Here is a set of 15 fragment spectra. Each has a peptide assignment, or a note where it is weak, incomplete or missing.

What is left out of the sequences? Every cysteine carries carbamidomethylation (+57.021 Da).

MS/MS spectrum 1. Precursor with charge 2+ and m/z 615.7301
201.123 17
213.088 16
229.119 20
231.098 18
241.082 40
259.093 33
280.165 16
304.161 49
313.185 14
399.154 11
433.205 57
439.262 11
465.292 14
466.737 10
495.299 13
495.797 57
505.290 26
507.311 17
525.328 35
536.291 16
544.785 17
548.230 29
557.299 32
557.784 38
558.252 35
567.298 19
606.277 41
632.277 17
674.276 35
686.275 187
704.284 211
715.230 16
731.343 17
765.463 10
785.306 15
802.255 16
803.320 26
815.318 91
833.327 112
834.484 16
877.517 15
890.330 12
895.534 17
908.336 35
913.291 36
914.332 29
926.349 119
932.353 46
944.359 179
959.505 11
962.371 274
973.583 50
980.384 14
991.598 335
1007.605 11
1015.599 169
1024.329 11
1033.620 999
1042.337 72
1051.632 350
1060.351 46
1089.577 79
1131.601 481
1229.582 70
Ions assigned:
y2: 304.161
y3: 433.205
y4: 548.230
y5: 715.230
y6: 802.255
y8: 1060.351
y6-H3PO4: 704.284
y7-H3PO4: 833.327
y7-H2O: 913.291
y8-H3PO4: 962.371
y8-H2O: 1042.337
Putative IDs: {"AVEESS[+79.9663]DEER": "90%", "AVEES[+79.9663]SDEER": "5%"}
These differ only in where the modification sits.

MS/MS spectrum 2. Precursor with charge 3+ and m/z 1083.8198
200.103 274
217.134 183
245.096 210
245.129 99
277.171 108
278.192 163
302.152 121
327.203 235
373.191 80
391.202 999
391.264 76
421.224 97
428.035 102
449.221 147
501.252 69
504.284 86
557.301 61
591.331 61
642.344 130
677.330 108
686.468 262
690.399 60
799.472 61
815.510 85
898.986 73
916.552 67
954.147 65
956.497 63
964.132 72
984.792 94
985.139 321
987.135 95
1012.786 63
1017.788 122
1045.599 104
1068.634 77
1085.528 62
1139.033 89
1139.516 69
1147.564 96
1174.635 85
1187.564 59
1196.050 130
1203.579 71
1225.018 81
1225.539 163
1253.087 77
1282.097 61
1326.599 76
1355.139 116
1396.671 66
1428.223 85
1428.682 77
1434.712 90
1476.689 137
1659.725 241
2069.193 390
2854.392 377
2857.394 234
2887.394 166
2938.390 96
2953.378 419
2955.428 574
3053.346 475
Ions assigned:
y3: 391.202
y4: 504.284
y7: 799.472
b2: 200.103
b5: 501.252
y3-CH4SO: 327.203
y3-H2O: 373.191
y21-H3PO4^2+: 1196.050
y26-H3PO4^2+: 1476.689
b22-H3PO4^2+: 1225.539
Putative IDs: {"AQPFGFIDS[+79.9663]DTDAEEERIPAT[+79.9663]PVVIPM[+15.9949]K": "60%", "AQPFGFIDSDT[+79.9663]DAEEERIPAT[+79.9663]PVVIPM[+15.9949]K": "25%", "AQPFGFIDS[+79.9663]DT[+79.9663]DAEEERIPATPVVIPM[+15.9949]K": "5%"}
These differ only in where the modification sits.

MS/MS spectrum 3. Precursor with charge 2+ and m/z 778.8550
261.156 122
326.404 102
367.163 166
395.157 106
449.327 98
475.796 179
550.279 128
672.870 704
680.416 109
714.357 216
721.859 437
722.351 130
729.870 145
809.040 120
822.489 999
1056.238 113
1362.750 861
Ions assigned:
y2: 261.156
y6: 722.351
precursor-H3PO4^2+: 729.870
Putative IDs: {"IPS[+79.9663]EAKESMDKNK": "55%", "anything else": "45%"}

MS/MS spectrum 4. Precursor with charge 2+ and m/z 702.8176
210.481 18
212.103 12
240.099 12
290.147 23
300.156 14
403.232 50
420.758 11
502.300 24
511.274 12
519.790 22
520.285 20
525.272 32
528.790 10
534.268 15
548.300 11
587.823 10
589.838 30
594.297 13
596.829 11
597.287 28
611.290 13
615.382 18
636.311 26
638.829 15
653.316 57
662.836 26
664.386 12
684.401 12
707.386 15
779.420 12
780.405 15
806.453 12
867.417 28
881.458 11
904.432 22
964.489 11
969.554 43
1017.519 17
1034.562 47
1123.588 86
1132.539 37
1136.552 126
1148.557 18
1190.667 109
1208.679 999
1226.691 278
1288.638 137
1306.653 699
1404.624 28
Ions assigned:
y2: 290.147
y3: 403.232
y4: 502.300
y5: 615.382
y8^2+: 534.268
y6-H3PO4: 684.401
y7-H3PO4^2+: 420.758
y8-H3PO4: 969.554
y9-H3PO4: 1136.552
y10-H3PO4^2+: 597.287
b8-H3PO4: 904.432
b9-H3PO4: 1017.519
b10-H3PO4: 1132.539
precursor: 1404.624
Putative IDs: {"IGS[+79.9663]ERS[+79.9663]LVLDR": "90%"}

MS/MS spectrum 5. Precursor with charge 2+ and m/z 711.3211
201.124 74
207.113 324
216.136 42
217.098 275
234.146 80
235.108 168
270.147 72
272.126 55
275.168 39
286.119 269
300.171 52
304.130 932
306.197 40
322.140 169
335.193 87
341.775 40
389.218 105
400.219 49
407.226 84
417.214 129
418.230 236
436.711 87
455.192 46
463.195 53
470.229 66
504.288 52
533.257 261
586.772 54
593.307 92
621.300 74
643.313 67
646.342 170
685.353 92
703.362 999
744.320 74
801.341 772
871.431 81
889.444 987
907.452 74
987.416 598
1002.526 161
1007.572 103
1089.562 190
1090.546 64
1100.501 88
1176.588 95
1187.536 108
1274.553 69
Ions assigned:
y2: 234.146
y3: 335.193
y6: 744.320
y7: 801.341
y8: 987.416
y9: 1100.501
y10: 1187.536
y11: 1274.553
b2: 235.108
b3: 322.140
b5: 621.300
y2-H2O: 216.136
y4-H3PO4: 418.230
y5-H3PO4: 533.257
y6-H3PO4: 646.342
y7-H3PO4: 703.362
y8-H3PO4: 889.444
y9-H3PO4: 1002.526
y10-H3PO4: 1089.562
y11-H3PO4: 1176.588
b2-H2O: 217.098
b3-H2O: 304.130
b4-H2O: 417.214
a2: 207.113
a5: 593.307
int(SL): 201.124
int(LW): 300.171
Putative IDs: {"FSSLWGLDT[+79.9663]TSK": "80%", "FSSLWGLDTT[+79.9663]SK": "10%", "FSSLWGLDTTS[+79.9663]K": "10%"}
These differ only in where the modification sits.

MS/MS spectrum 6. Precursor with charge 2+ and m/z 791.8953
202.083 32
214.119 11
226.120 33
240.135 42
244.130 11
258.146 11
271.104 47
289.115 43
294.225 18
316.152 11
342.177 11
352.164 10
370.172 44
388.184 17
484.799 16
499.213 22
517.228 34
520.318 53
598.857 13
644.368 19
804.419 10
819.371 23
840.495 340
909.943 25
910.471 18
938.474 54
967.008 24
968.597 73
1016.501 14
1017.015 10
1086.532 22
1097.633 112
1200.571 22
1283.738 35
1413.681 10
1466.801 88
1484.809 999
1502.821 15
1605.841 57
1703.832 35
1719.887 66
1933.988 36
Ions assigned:
y8: 938.474
b2: 202.083
b3: 289.115
b4: 388.184
b5: 517.228
y8-H3PO4: 840.495
y9-H3PO4: 968.597
y9-H3PO4^2+: 484.799
y10-H3PO4: 1097.633
y11-H3PO4^2+: 598.857
y12-H3PO4: 1283.738
b3-H2O: 271.104
b4-H2O: 370.172
b5-H2O: 499.213
b9-H3PO4: 910.471
int(SVE): 316.152
Putative IDs: {"SNSVEKPVS[+79.9663]SILSR": "45%", "SNSVEKPVSS[+79.9663]ILSR": "25%", "SNSVEKPVSSILS[+79.9663]R": "25%"}
These differ only in where the modification sits.

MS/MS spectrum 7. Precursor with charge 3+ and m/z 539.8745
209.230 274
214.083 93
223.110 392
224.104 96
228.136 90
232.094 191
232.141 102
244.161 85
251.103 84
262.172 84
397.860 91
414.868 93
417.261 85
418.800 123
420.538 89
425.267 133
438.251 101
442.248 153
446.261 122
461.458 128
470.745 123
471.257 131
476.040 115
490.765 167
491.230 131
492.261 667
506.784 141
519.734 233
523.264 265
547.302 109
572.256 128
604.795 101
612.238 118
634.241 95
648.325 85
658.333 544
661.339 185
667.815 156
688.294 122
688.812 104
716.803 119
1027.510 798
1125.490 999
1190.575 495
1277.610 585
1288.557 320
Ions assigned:
y2: 232.141
y4: 492.261
y10^2+: 572.256
y6-H3PO4: 658.333
y9-H2O^2+: 519.734
y10-H2O: 1125.490
y10-H3PO4^2+: 523.264
y11-H2O: 1288.557
y11-H3PO4^2+: 604.795
y12-H3PO4^2+: 688.294
y13-H3PO4^2+: 716.803
b3-H3PO4: 214.083
Putative IDs: {"SGS[+79.9663]YSGRSPS[+79.9663]PYGR": "60%", "SGSYSGRS[+79.9663]PS[+79.9663]PYGR": "30%"}
These differ only in where the modification sits.

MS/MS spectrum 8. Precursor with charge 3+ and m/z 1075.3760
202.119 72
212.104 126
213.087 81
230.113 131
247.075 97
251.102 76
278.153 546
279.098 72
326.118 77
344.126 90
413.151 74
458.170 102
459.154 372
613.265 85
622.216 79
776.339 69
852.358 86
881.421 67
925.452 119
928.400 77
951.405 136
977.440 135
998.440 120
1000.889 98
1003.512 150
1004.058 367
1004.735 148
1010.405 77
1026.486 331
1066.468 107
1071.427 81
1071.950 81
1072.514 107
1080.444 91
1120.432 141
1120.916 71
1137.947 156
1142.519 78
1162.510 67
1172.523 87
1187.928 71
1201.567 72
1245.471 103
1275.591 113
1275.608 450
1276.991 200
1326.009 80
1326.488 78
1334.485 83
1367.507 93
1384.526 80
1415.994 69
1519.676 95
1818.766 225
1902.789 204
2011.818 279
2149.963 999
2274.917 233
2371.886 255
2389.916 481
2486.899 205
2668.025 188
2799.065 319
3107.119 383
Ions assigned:
y2: 278.153
y5: 613.265
y9: 1162.510
y10: 1275.608
y12: 1519.676
b2: 230.113
y14-H3PO4^2+: 852.358
y15-H3PO4: 1818.766
b2-H2O: 212.104
b2-NH3: 213.087
b3-NH3: 344.126
b4-H2O: 458.170
b4-NH3: 459.154
b5-NH3: 622.216
a2: 202.119
Putative IDs: {"QTMDYDDEET[+79.9663]DS[+79.9663]DEDIRETYGYDMK": "75%", "QTMDY[+79.9663]DDEETDS[+79.9663]DEDIRETYGYDMK": "10%"}
These differ only in where the modification sits.

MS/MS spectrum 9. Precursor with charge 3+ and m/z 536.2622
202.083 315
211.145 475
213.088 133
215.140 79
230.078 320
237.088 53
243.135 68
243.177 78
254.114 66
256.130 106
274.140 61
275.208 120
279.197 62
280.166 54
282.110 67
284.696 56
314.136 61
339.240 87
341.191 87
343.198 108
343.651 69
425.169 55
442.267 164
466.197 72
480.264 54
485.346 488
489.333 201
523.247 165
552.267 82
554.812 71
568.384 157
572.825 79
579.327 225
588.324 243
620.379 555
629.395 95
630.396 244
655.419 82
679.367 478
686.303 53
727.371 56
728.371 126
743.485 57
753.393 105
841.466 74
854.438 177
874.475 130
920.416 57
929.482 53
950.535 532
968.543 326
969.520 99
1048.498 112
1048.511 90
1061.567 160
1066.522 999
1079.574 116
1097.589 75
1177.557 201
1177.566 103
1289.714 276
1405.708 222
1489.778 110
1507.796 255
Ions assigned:
y2: 275.208
y4: 485.346
y4^2+: 243.177
y6: 753.393
y7: 854.438
y9: 1066.522
y12: 1405.708
b2: 202.083
y5-H3PO4: 568.384
y5-H3PO4^2+: 284.696
y6-H3PO4: 655.419
y9-H3PO4: 968.543
y9-H2O: 1048.511
y10-H3PO4: 1097.589
y10-H2O: 1177.557
b3-NH3: 282.110
int(PDT): 314.136
int(PLK): 339.240
int(PLEPD): 552.267
Putative IDs: {"NSPLEPDTST[+79.9663]PLKK": "95%"}

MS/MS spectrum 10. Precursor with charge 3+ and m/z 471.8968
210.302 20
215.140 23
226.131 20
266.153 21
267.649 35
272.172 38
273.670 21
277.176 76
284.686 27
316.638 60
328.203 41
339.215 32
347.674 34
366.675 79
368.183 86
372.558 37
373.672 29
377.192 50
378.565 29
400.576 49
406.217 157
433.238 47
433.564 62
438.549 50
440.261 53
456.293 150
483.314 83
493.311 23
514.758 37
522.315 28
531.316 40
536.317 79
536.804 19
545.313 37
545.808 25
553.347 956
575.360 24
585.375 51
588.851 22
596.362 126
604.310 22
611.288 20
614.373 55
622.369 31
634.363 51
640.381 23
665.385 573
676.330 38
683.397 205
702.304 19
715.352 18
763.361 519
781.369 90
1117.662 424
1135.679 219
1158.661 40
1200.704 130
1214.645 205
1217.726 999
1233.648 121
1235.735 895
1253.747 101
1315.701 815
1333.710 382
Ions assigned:
y4: 456.293
y5: 553.347
y5^2+: 277.176
b5^2+: 347.674
y5-NH3: 536.317
y6-H3PO4: 622.369
b2-H3PO4: 226.131
b3-H3PO4: 339.215
b4-H3PO4: 440.261
b5-H3PO4: 596.362
b5-H2O: 676.330
b6-H3PO4: 763.361
b9-H3PO4^2+: 514.758
b10-H2O^2+: 611.288
Putative IDs: {"RS[+79.9663]LTRS[+79.9663]PPAIR": "85%", "RSLT[+79.9663]RS[+79.9663]PPAIR": "10%"}
These differ only in where the modification sits.

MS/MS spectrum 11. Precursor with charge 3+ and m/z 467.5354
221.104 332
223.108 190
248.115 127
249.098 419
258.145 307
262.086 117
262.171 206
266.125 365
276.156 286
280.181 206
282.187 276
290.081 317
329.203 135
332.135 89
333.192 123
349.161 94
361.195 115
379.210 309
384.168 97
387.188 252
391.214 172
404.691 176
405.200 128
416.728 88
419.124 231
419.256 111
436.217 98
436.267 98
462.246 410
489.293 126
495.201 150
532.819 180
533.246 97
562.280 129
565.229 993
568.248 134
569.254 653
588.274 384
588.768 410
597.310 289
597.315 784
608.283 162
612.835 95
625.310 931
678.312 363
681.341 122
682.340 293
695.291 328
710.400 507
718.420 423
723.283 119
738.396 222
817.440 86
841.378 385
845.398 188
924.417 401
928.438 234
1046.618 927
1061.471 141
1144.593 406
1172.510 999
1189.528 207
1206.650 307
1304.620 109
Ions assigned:
y2: 276.156
y3: 405.200
y4: 565.229
y5: 678.312
y6: 841.378
b3: 379.210
b5: 723.283
y2-H2O: 258.145
y3-H2O: 387.188
y7-H3PO4: 924.417
y8-H3PO4: 1061.471
y9-H3PO4: 1189.528
b3-H2O: 361.195
b4-H3PO4: 462.246
b5-H3PO4: 625.310
b6-H3PO4: 738.396
a5: 695.291
int(CEE): 419.124
Putative IDs: {"LQHT[+79.9663]YLCEEK": "99%"}

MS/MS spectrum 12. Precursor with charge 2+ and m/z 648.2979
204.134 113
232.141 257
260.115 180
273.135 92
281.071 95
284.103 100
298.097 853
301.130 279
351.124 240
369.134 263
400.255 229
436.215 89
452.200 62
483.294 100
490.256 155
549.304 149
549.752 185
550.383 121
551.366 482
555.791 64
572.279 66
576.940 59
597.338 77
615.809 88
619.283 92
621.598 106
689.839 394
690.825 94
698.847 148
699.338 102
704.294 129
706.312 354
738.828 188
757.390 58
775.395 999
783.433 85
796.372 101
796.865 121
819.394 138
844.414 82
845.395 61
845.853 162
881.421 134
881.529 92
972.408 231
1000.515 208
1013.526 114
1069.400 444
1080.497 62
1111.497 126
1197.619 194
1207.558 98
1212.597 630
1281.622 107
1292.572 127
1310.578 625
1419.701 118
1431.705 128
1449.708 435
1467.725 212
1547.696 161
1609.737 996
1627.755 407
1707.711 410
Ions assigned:
y2: 204.134
y4: 400.255
y8: 881.421
y10: 1111.497
y5-H2O: 483.294
y6-H2O: 597.338
y8-H3PO4: 783.433
y10-H3PO4: 1013.526
y11-H3PO4^2+: 555.791
Putative IDs: {"SPTES[+79.9663]VNTPVGK": "55%", "SPTESVNT[+79.9663]PVGK": "35%"}
These differ only in where the modification sits.

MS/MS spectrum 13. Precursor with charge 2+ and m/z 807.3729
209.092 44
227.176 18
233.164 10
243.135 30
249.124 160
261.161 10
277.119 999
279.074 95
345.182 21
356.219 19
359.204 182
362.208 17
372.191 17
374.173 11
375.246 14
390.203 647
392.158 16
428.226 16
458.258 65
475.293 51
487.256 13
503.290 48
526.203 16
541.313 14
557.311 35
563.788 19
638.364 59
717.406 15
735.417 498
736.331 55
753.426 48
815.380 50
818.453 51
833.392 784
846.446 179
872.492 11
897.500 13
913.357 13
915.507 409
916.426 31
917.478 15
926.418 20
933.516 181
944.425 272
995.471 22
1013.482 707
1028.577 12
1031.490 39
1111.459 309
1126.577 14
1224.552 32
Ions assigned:
y3: 359.204
y4: 526.203
y7: 833.392
y9: 1111.459
y10: 1224.552
b2: 277.119
b3: 390.203
b4: 503.290
y4-H3PO4: 428.226
y5-H3PO4: 541.313
y6-H3PO4: 638.364
y7-H3PO4: 735.417
y7-H2O: 815.380
y8-H3PO4: 916.426
y9-H3PO4: 1013.482
y10-H3PO4: 1126.577
y10-H3PO4^2+: 563.788
b3-H2O: 372.191
a2: 249.124
a3: 362.208
a4: 475.293
int(LL): 227.176
int(EL): 243.135
int(PT[+79.9663]): 279.074
int(ELL): 356.219
int(LPT[+79.9663]): 392.158
Putative IDs: {"FELLPT[+79.9663]PPLS[+79.9663]PSR": "98%"}

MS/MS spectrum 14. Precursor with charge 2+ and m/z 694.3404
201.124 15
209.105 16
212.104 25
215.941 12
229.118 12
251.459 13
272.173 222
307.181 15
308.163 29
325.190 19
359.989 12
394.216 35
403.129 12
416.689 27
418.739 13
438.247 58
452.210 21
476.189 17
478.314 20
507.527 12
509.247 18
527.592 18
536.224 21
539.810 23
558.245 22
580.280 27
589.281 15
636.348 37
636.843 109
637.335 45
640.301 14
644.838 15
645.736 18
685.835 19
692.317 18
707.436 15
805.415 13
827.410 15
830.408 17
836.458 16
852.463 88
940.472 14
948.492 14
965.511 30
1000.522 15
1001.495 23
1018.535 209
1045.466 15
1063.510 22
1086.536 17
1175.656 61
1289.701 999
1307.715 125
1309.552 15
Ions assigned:
y2: 272.173
y4: 536.224
y5: 692.317
y6: 805.415
y8: 1063.510
b2: 212.104
b3: 325.190
b7: 852.463
y4-H3PO4: 438.247
y6-H3PO4: 707.436
y7-H3PO4^2+: 418.739
y8-H3PO4: 965.511
y9-H3PO4^2+: 539.810
y9-NH3^2+: 580.280
y10-H3PO4: 1175.656
b3-H2O: 307.181
b3-NH3: 308.163
b9-H3PO4: 1018.535
precursor-NH3^2+: 685.835
Putative IDs: {"NPLEELRPS[+79.9663]PR": "99%"}

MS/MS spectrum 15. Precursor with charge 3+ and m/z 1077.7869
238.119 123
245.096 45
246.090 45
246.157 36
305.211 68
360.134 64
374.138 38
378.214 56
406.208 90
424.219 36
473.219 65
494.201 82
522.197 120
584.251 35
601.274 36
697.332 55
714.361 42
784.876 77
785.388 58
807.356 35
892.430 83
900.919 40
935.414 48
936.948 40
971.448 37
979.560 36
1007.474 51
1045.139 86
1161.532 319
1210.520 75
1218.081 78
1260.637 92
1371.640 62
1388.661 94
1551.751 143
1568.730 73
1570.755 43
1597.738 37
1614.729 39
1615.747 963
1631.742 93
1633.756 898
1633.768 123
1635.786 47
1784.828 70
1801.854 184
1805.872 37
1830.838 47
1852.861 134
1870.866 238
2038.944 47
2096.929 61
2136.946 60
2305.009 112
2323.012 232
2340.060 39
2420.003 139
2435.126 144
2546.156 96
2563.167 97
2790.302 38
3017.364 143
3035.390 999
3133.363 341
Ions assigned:
y2: 246.157
b2: 246.090
b3: 360.134
b4: 473.219
b5: 601.274
b6: 714.361
y20-H3PO4: 2420.003
y20-H3PO4^2+: 1210.520
b5-NH3: 584.251
b6-NH3: 697.332
precursor-H3PO4^3+: 1045.139
Putative IDs: {"MNNLQLPQHEAFNDEDEDRLS[+79.9663]EIS[+79.9663]AR": "60%", "anything else": "40%"}

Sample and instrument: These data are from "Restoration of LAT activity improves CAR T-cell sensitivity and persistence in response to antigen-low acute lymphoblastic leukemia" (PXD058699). Species sampled: Homo sapiens. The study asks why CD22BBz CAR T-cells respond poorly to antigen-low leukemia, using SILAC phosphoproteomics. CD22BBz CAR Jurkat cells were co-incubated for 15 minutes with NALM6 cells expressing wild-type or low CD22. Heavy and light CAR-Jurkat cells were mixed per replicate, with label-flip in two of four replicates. enzyme=trypsin. The instrument was Q Exactive HF-X. Fragments with a clear isotope pattern were recalculated as singly charged ions.